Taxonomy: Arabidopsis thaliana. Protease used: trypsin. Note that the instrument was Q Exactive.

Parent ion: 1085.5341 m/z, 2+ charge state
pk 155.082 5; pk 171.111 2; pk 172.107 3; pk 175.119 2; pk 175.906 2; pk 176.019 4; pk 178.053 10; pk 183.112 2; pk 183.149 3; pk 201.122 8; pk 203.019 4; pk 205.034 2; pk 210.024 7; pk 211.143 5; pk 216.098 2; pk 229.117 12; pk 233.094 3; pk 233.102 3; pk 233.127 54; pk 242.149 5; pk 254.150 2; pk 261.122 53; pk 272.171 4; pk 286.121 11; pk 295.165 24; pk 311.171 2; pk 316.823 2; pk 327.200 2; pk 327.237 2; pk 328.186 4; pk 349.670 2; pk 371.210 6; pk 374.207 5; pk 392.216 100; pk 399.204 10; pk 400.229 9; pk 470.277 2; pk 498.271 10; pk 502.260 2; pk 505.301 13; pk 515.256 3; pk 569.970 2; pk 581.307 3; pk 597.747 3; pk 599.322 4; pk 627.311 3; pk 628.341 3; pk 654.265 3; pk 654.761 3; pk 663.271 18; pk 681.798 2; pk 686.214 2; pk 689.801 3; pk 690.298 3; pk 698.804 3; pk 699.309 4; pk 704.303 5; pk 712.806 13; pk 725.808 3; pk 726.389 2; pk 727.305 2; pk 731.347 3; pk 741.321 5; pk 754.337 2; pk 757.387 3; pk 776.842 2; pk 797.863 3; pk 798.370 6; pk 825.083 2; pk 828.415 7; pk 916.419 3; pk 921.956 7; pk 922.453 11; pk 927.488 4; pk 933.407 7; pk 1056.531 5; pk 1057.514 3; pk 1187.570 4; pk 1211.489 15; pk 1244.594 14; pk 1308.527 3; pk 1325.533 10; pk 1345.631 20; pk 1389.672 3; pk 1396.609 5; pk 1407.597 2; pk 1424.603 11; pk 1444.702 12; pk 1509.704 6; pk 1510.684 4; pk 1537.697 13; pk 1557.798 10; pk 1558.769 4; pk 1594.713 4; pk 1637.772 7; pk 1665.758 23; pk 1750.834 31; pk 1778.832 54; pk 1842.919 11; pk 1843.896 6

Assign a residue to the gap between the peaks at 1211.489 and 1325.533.
The spacing comes out at 114.044. That corresponds to asparagine (N), residue mass 114.043.

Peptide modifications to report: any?
Modifications to report: none.

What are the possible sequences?
  MTEVNRSDYDNVIGALPYL (fairly confident, 90%)

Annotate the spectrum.
171.111 int IG | 183.149 int LP-CO | 201.122 int EV-CO | 211.143 int LP | 229.117 int EV | 233.094 b2 | 233.127 int PY-CO | 242.149 int IGA | 261.122 int PY | 295.165 y2 | 327.200 int NVI | 374.207 y3-H2O | 392.216 y3 | 505.301 y4 | 654.265 b11-H2O^2 | 654.761 b11-NH3^2 | 663.271 b11^2 | 704.303 b12-NH3^2 | 712.806 b12^2 | 731.347 b6 | 797.863 b14^2 | 798.370 b14^2 13C | 933.407 b8 | 1211.489 b10 | 1308.527 b11-NH3 | 1325.533 b11 | 1396.609 a12 | 1407.597 b12-NH3 | 1424.603 b12 | 1509.704 a13 | 1537.697 b13 | 1594.713 b14 | 1665.758 b15 | 1750.834 a16 | 1778.832 b16

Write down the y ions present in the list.
y2, y3 and y4.

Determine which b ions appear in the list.
b2, b6, b8, b10, b11, b12, b13, b14, b15 and b16.